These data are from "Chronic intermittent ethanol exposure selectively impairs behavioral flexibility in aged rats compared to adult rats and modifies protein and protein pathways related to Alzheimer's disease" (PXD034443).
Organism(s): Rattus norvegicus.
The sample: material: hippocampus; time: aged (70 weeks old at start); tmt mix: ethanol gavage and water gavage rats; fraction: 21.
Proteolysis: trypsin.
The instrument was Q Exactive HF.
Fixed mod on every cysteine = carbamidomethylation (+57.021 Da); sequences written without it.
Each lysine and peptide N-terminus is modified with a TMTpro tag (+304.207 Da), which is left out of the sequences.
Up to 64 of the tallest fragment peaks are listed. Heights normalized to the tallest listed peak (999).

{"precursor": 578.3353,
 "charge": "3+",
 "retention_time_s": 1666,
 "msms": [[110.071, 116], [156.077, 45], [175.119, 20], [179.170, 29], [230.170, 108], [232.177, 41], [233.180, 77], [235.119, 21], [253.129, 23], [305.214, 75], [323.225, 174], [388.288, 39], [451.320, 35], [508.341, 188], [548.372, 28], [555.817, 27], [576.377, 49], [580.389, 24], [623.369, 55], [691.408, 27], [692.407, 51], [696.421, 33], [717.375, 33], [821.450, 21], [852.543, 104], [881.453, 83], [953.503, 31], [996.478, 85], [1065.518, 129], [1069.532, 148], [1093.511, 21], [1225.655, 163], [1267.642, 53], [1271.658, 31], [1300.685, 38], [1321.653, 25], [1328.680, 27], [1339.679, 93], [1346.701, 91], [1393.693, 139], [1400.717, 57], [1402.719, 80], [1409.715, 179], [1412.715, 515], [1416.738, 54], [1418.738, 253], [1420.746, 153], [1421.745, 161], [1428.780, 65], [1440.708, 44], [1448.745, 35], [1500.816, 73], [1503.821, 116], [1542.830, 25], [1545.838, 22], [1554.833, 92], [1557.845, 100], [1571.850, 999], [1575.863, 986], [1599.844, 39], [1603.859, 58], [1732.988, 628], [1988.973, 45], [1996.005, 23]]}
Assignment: KDEEN(+0.98)GK
ID confidence: 0.80
Observed mass: 1731.984 Da
What each peak is: 451.320 -> y1 | 508.341 -> y2 | 623.369 -> y3 | 881.453 -> y5 | 996.478 -> y6 | 852.543 -> b2 | 555.817 -> b4(2+) | 1225.655 -> b5 | 1732.988 -> precursor | 305.214 -> cleaved tag